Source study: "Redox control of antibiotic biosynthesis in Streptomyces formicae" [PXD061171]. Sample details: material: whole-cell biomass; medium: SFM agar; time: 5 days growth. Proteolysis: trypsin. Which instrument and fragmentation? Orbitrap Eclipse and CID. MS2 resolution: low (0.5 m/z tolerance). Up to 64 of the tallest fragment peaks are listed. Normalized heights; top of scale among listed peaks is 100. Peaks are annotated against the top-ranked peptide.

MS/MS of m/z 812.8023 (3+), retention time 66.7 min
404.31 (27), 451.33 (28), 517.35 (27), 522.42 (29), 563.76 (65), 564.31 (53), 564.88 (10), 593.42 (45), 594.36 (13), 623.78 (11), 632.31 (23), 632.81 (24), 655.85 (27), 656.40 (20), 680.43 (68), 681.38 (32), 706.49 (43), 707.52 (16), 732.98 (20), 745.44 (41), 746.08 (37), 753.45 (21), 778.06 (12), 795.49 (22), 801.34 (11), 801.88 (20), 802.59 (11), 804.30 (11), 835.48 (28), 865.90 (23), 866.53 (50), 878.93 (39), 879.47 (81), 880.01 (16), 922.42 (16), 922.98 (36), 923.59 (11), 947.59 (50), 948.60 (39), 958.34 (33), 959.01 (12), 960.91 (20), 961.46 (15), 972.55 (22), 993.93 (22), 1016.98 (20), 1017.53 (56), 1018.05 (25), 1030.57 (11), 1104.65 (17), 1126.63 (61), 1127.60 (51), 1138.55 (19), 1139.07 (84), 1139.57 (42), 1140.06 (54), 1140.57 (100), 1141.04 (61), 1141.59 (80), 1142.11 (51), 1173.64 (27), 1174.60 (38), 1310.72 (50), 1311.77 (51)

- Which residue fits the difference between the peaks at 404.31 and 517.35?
  The spacing of 113.04 matches leucine or isoleucine (L/I), whose residue mass is 113.08.

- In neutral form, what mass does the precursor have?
  2435.385 Da, calculated as (m/z − 1.00728) × 3.

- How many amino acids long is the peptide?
  Residues: 17.

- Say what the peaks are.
  y1 451.33; y2 522.42; y3 593.42; y4 706.49; y5 835.48; y6 972.55; y8 1126.63; y8^2 563.76; y9^2 632.81; y11^2 745.44; y14^2 879.47; y15^2 960.91; y16^2 1017.53; b1 404.31; b2 517.35; b3 680.43; b6 947.59; b8 1173.64; b9 1310.72; b9^2 655.85; b11^2 732.98; b13^2 865.90; b14^2 922.98; b15^2 958.34; b16^2 993.93; y12^2 or b12^2 801.88; y3 13C 594.36; b3 13C 681.38; y4 13C 707.52; y8 13C 1127.60; b9 13C 1311.77

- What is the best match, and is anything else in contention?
  [+304.2071]-VLYPGLPEHPGHEIAAK[+304.2071], 99%

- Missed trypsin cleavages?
  It has none.

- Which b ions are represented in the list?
  b1, b2, b3, b6, b8, b9, b11, b13, b14, b15 and b16.